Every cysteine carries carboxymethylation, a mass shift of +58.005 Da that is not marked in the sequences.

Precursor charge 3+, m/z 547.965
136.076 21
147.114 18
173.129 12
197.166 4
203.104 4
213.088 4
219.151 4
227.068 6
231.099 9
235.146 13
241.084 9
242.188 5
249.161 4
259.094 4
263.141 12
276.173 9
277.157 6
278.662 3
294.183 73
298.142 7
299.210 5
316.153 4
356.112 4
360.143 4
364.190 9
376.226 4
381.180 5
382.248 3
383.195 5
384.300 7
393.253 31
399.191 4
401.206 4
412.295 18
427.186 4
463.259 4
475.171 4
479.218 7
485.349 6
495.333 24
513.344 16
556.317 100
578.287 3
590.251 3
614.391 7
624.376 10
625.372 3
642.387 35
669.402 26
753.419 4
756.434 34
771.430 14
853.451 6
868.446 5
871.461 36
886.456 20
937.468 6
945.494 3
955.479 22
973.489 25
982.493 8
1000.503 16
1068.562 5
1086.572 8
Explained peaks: 147.114 y1 | 294.183 y2 | 393.253 y3 | 556.317 y4 | 278.662 y4++ | 669.402 y5 | 756.434 y6 | 871.461 y7 | 1000.503 y8 | 242.188 b2 | 299.210 b3 | 412.295 b4 | 513.344 b5 | 642.387 b6 | 771.430 b7 | 886.456 b8 | 973.489 b9 | 1086.572 b10 | 276.173 y2-H2O | 277.157 y2-NH3 | 376.226 y3-NH3 | 853.451 y7-H2O | 982.493 y8-H2O | 495.333 b5-H2O | 624.376 b6-H2O | 753.419 b7-H2O | 868.446 b8-H2O | 955.479 b9-H2O | 1068.562 b10-H2O | 384.300 a4 | 485.349 a5 | 614.391 a6 | 945.494 a9 | 203.104 int(TE-CO) | 213.088 int(TE-H2O) | 231.099 int(TE) | 235.146 int(YV-CO) | 241.084 int(EE-H2O) | 259.094 int(EE) | 263.141 int(YV) | 298.142 int(DSI-H2O) | 316.153 int(DSI) | 360.143 int(TEE) | 364.190 int(SIY) | 401.206 int(GLTE) | 463.259 int(SIYV) | 475.171 int(TEED) | 479.218 int(DSIY) | 136.076 immonium Y
Sequences that fit: {"KLGLTEEDSIYVFK": "99%"}
Modified residues: none
Molecular formula: C76H120N16O24
Theoretical neutral mass: 1640.8661 Da
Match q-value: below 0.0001
Protein: Calsequestrin (CASQ1, A0A8D0QQ55)
Organism: Sus scrofa
Precursor neutral mass: 1640.873 Da

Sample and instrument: organism=Sus scrofa. Experimental condition: material: vocal fold; treatment: decellularized. Proteins were digested with trypsin. Data were collected on Orbitrap Fusion.